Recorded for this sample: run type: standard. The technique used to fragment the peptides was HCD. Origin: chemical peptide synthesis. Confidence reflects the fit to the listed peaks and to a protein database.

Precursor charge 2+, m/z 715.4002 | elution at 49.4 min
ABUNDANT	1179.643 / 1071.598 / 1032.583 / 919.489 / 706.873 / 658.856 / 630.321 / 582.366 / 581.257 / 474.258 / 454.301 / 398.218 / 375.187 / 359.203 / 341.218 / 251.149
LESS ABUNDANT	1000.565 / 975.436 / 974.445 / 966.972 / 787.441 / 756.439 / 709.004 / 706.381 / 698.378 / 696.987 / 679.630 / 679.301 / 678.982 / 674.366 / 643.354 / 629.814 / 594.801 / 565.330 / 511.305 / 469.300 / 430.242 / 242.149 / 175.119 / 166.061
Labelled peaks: 175.119 (y(1) +R), 359.203 (y(3) +PS), 430.242 (y(4) +A), 643.354 (y(6) +NV), 756.439 (y(7) +L), 919.489 (y(8) +Y), 1032.583 (y(9) +L), 1179.643 (y(10) +F), 658.856 (y(11)^2 +H), 251.149 (b(2) +IH), 398.218 (b(3) +F), 511.305 (b(4) +L), 674.366 (b(5) +Y), 787.441 (b(6) +L), 1000.565 (b(8) +NV), 1071.598 (b(9) +A)
Putative peptide: IHFLYLNVAPSR
Probability correct: 99%
Modifications: none
Elemental formula: C68H104N18O16
Calculated mass: 1428.7878 Da
Share of listed intensity explained: 50%
Neutral mass: 1428.786 Da
Order not fixed by the main ion series: N7-V8, P10-S11